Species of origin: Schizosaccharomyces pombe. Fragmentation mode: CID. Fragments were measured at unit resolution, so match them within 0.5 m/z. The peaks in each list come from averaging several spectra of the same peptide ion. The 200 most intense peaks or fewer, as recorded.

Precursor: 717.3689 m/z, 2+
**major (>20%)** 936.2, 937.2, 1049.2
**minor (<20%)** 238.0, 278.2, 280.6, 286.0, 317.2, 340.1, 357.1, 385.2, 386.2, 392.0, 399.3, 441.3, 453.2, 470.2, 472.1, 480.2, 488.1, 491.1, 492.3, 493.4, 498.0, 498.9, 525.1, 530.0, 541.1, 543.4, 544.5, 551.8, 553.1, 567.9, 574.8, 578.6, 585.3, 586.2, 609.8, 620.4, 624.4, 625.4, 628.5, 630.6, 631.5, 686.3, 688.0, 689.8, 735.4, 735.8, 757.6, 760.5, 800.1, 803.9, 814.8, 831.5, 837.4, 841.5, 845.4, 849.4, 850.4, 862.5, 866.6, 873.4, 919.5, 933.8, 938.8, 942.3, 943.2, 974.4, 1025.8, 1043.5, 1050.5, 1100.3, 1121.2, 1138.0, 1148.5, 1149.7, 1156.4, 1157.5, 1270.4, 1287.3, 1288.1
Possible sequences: {"GEVVISNDGATIMK": "99%"}
Formula: C60H104N16O22S | Calculated mass: 1432.7232 Da | Backbone bonds with an ion: 10 of 13 | Source protein: Probable T-complex protein 1 subunit eta (cct7, P87153)
Peak annotations: 278.2 (y2+), 492.3 (y4+), 620.4 (y6+), 735.4 (y7+), 849.4 (y8+), 936.2 (y9+), 1049.2 (y10+), 1148.5 (y11+), 624.4 (y12++), 286.0 (b3+), 385.2 (b4+), 498.0 (b5+), 585.3 (b6+), 942.3 (b10+), 1043.5 (b11+), 1156.4 (b12+), 480.2 (b5-H2O+), 1270.4 (b13-NH3+), 357.1 (a4+), 470.2 (a5+), 493.4 (y4+ M+1), 498.9 (b5+ M+1), 586.2 (b6+ M+1), 850.4 (y8+ M+1), 937.2 (y9+ M+1), 943.2 (b10+ M+1), 1149.7 (y11+ M+1), 1157.5 (b12+ M+1)